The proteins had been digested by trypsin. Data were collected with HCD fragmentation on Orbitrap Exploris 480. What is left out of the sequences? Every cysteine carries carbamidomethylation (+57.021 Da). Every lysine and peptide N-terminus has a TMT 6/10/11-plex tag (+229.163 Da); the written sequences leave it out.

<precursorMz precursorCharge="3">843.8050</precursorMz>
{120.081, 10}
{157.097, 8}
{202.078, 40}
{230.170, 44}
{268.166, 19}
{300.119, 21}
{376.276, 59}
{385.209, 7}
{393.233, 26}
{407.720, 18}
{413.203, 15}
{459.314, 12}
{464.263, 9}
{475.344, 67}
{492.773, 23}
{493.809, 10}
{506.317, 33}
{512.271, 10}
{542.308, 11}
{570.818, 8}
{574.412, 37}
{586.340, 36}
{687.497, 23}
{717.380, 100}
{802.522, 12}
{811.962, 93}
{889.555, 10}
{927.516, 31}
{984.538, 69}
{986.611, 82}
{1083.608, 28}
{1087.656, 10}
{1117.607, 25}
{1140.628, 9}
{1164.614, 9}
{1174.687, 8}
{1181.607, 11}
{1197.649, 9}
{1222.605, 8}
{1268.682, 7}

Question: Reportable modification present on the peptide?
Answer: Nope.

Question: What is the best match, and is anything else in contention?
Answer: INEMPLGVGGASSTPSDLVVK (99%)

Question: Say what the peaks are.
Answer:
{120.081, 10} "?"
{157.097, 8} "int GV"
{202.078, 40} "?"
{230.170, 44} "cleaved tag"
{268.166, 19} "int PLG"
{300.119, 21} "int PSD"
{376.276, 59} "y1"
{385.209, 7} "?"
{393.233, 26} "?"
{407.720, 18} "?"
{413.203, 15} "int PSDL"
{459.314, 12} "?"
{464.263, 9} "?"
{475.344, 67} "y2"
{492.773, 23} "?"
{493.809, 10} "y7 2+"
{506.317, 33} "?"
{512.271, 10} "int PSDLV"
{542.308, 11} "?"
{570.818, 8} "?"
{574.412, 37} "y3"
{586.340, 36} "b3"
{687.497, 23} "y4"
{717.380, 100} "b4"
{802.522, 12} "y5"
{811.962, 93} "?"
{889.555, 10} "y6"
{927.516, 31} "b6"
{984.538, 69} "b7"
{986.611, 82} "y7"
{1083.608, 28} "b8"
{1087.656, 10} "y8"
{1117.607, 25} "?"
{1140.628, 9} "b9"
{1164.614, 9} "?"
{1174.687, 8} "y9"
{1181.607, 11} "?"
{1197.649, 9} "b10"
{1222.605, 8} "?"
{1268.682, 7} "b11"

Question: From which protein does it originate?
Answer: Gliding motility-associated C-terminal domain-containing protein (EU348_01685, A0A411DHS2, Chryseobacterium indologenes), residues 367 to 387.

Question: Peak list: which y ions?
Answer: y1, y2, y3, y4, y5, y6, y7, y8 and y9.